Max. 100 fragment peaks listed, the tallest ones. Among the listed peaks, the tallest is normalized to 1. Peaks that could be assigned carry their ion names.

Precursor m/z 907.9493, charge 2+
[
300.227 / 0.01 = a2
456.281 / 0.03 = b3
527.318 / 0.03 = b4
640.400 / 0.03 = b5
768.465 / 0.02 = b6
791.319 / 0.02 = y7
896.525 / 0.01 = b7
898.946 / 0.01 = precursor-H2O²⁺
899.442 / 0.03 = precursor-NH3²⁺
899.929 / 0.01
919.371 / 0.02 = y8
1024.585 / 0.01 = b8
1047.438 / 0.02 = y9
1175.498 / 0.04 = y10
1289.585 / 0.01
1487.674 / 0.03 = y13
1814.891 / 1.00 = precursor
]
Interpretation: K[hydroxyisobutyryl]IQALQQQADDAEDR, 0.90
PTMs: hydroxyisobutyrylation on K1; Elemental formula: C74H123N23O30; Monoisotopic mass: 1813.8806 Da; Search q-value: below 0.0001; Taxon: Mus musculus

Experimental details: Organism: Mus musculus. Proteolysis was carried out with trypsin. These spectra were measured on timsTOF Pro. These are deconvoluted peaks, so an ion of higher charge, the precursor included, can appear at its 1+ m/z.